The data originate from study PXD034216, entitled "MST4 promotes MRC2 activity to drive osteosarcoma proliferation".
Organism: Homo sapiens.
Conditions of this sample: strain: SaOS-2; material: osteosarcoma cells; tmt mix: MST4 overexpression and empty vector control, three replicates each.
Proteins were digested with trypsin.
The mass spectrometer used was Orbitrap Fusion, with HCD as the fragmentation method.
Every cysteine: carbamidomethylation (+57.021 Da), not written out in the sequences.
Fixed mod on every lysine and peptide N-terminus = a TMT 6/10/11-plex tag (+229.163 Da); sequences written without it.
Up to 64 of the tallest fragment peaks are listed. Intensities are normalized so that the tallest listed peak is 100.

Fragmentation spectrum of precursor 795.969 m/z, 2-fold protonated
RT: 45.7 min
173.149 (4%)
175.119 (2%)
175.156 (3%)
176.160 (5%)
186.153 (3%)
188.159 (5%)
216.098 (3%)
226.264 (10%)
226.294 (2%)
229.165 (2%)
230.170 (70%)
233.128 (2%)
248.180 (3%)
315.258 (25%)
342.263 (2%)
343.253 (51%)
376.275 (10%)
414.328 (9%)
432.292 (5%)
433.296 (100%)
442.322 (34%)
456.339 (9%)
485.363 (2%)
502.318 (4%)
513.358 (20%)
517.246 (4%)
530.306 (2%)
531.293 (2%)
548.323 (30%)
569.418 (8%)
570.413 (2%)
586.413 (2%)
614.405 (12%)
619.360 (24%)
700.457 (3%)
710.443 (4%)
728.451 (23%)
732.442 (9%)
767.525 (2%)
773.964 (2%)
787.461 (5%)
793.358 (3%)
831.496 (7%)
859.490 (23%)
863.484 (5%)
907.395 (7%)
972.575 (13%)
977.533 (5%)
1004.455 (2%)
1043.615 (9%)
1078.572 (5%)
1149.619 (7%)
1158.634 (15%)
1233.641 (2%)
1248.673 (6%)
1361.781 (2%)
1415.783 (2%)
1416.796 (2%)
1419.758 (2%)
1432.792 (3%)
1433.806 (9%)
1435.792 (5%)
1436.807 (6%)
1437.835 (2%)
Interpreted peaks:
mz,ion
216.10,TN internal
230.17,cleaved tag
315.26,a1
343.25,b1
376.28,y1
414.33,a2
433.30,y2
442.32,b2
485.36,a3
513.36,b3
531.29,y3-17
548.32,y3
586.41,a4
614.41,b4
619.36,y4
700.46,a5
710.44,b5-18
728.45,b5
732.44,y5
787.46,parent-17^2+
831.50,a6
859.49,b6
863.48,y6
972.58,b7
977.53,y7
1043.62,b8
1078.57,y8
1149.62,y9
1158.63,b9
1248.67,y10
Candidate peptides:
1. LVATNMIAN[Deamidated]GK (confidence 99%)
Chemical formula: C64[13C]8H125N15[15N]2O20S
Explained intensity: 80%
Backbone bonds with an ion: 10 of 10
From protein: WD repeat-containing protein 11 (WDR11, Q9BZH6)
Location: 1052-1062
Precursor neutral mass: 1589.923 Da